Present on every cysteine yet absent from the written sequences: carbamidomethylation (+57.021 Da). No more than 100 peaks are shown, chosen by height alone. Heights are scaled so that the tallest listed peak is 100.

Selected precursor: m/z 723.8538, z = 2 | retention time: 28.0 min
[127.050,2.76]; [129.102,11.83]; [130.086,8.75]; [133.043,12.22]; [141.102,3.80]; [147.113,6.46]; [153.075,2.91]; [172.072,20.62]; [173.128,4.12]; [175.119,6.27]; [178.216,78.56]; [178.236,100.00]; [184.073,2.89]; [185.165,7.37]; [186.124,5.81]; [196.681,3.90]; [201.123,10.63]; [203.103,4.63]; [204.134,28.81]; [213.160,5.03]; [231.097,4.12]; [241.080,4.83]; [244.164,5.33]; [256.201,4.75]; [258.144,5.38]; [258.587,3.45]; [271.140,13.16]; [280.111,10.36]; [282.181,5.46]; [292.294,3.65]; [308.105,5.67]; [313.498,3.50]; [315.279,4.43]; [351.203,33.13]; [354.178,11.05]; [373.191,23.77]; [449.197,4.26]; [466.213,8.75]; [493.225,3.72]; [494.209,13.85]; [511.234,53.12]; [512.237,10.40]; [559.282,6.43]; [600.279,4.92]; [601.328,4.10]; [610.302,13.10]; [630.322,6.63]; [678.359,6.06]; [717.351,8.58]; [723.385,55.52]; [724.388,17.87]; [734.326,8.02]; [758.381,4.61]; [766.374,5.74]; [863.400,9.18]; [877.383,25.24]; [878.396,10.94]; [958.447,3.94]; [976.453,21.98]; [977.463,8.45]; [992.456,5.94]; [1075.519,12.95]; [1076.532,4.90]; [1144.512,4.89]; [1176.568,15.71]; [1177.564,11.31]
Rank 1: NGVTVVCSAGNSGPK [confident, 99%]
Elemental formula: C58H99N19O22S; Precursor mass error: -0.2 ppm; Matched intensity: 26%; Neutral mass: 1445.693 Da
Peak annotations: [(147.113, "y1 +K"), (244.164, "y2 +P"), (559.282, "y6"), (630.322, "y7 +A"), (717.351, "y8 +S"), (877.383, "y9 +C"), (976.453, "y10 +V"), (1075.519, "y11 +V"), (1176.568, "y12 +T"), (172.072, "b2 +NG"), (271.140, "b3 +V"), (129.102, "y1-H2O"), (130.086, "y1-NH3"), (958.447, "y10-H2O"), (354.178, "b4-H2O"), (258.144, "GVT internal"), (133.043, "imm. C(cam)"), (977.463, "y10 13C"), (1177.564, "y12 13C")]

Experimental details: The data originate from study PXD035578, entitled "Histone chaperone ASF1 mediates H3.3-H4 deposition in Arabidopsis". The sample was obtained from Arabidopsis thaliana. The sample: strain: Col-0; method: IP-MS, 140 min gradient, Orbitrap. Digest: trypsin. Fragmentation type: HCD.